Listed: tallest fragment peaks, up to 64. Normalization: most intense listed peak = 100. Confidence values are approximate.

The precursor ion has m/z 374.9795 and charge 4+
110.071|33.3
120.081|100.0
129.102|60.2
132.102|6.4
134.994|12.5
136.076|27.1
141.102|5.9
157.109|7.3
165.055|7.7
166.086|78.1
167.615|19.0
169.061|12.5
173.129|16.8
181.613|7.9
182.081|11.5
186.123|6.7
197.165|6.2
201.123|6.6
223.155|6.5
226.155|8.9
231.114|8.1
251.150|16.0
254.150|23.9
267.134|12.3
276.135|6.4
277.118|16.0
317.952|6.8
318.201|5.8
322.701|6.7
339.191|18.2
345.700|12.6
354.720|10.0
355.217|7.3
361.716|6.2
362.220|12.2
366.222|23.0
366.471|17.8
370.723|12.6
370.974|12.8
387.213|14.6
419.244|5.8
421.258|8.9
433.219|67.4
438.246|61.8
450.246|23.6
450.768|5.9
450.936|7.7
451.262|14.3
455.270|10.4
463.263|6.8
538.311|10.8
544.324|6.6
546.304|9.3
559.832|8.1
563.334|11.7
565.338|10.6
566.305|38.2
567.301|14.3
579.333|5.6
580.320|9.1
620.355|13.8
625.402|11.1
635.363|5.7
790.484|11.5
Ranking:
* KLHTVQPKGKITF (99%)
Modified residues: none
Mass error: +0.9 ppm
Intensity explained: 33%
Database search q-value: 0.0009
Annotated peaks: [(110.071, "Imm-H"), (120.081, "Imm-F"), (166.086, "y1"), (181.613, "b3-17^2+"), (267.134, "y2"), (345.700, "b6-17^2+"), (362.220, "b3-17"), (370.723, "prec-17^4+"), (370.974, "prec-17^4+ iso1"), (419.244, "y11^3+"), (450.768, "y8-18^2+"), (451.262, "y8-17^2+"), (463.263, "b4-17"), (559.832, "y10^2+"), (565.338, "y5"), (625.402, "internal PKGKIT"), (790.484, "y7")]

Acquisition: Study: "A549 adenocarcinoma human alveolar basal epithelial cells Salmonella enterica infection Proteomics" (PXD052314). Species in the dataset: Escherichia coli and Homo sapiens. Recorded for this sample: strain: A549; material: cells. The peptides went into the measurement without being digested by a protease. How were the spectra acquired? On Orbitrap Exploris 480, using HCD.